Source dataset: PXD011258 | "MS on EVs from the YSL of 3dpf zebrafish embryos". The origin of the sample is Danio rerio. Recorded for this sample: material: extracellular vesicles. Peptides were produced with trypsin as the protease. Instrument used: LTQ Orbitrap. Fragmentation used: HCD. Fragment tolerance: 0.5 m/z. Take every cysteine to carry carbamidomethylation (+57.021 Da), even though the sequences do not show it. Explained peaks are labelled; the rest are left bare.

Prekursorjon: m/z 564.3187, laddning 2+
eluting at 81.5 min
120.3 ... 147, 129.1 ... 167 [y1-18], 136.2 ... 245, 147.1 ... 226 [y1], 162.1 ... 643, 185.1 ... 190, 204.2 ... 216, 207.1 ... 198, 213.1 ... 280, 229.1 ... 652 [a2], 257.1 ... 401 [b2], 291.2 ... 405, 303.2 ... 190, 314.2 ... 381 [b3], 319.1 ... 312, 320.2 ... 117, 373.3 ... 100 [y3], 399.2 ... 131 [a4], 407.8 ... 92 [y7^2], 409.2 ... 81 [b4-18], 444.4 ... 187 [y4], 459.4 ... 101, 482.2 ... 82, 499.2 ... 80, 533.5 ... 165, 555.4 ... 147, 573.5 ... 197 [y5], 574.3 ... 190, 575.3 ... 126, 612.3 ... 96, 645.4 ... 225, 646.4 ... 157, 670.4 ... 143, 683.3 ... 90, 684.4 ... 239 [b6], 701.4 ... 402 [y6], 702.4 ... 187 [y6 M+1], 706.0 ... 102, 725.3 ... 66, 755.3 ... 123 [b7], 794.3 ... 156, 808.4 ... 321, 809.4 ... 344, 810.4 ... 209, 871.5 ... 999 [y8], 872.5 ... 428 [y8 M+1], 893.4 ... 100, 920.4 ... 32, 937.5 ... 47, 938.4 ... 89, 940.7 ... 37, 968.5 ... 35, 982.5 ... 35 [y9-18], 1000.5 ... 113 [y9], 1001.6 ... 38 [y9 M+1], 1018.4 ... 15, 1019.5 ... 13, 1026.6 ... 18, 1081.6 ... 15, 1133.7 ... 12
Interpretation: (+26.02)-TEGIQEALLK
Chance of being right: 85%
Other possibilities: other - 15%
Precursor error: -0.5 ppm | Intensity explained: 46% | Protein: Vitellogenin 2 (vtg2, Q1MTC4) | Taxon: Danio rerio | Measured neutral mass: 1126.623 Da